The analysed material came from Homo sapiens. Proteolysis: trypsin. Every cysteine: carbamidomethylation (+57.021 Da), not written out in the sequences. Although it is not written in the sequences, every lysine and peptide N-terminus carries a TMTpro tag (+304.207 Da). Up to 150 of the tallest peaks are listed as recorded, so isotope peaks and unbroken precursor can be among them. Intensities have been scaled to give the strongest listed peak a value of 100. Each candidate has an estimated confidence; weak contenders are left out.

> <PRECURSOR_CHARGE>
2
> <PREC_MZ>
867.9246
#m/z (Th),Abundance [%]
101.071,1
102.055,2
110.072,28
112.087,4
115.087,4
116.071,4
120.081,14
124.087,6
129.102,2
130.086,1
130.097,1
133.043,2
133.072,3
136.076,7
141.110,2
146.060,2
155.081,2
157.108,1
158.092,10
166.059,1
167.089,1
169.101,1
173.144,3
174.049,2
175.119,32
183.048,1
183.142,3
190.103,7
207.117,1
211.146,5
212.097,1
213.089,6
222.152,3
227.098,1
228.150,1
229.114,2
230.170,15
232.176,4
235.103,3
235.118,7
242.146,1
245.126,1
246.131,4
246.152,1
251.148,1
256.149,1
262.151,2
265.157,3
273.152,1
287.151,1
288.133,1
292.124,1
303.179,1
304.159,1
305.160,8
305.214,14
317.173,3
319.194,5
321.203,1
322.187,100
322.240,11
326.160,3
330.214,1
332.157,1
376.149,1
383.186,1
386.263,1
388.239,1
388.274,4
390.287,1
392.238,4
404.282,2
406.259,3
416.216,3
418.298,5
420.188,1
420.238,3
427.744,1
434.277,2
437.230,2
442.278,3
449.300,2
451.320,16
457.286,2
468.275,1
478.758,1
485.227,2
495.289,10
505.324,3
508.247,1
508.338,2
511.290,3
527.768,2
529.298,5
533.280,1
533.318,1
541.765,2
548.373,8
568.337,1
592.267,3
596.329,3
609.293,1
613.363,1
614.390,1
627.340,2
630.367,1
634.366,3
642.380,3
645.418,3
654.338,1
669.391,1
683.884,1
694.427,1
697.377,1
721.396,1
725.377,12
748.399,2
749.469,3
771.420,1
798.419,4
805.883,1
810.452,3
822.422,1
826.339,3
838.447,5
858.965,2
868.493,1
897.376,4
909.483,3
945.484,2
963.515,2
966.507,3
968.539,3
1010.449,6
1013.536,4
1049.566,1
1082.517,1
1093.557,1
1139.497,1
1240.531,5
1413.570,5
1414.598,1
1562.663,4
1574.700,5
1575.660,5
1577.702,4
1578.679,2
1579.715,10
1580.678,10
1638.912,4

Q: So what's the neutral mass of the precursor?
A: 1733.835 Da = 2 × (m/z − 1.00728).

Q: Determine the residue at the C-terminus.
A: R, that is, arginine.

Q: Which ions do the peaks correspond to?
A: y1 (175.119), y2 (322.187), y4 (508.247), y5 (609.293), y7 (826.339), y8 (897.376), y9 (1010.449), y10 (1139.497), y11 (1240.531), b1 (495.289), b2 (596.329), b3 (725.377), b4 (838.447), b5 (909.483), b6 (966.507), y1-NH3 (158.092), y2-NH3 (305.160), y3-NH3 (420.188), y5-NH3 (592.267), a2 (568.337), a3 (697.377), a4 (810.452), internal LAG (242.146), imm(R-NH3) (112.087), imm(F) (120.081), imm(C(cam)) (133.043)

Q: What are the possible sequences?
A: W(kyn)TELAGCTADFR
Reliability: 90%

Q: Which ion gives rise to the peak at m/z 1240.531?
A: At m/z 1240.531: y11, corresponding to the last 11 residues (TELAGCTADFR), charge 1+.

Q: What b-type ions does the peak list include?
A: b1, b2, b3, b4, b5 and b6.

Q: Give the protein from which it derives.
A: Vesicular integral-membrane protein VIP36 (LMAN2, Q12907), residues 196 to 207.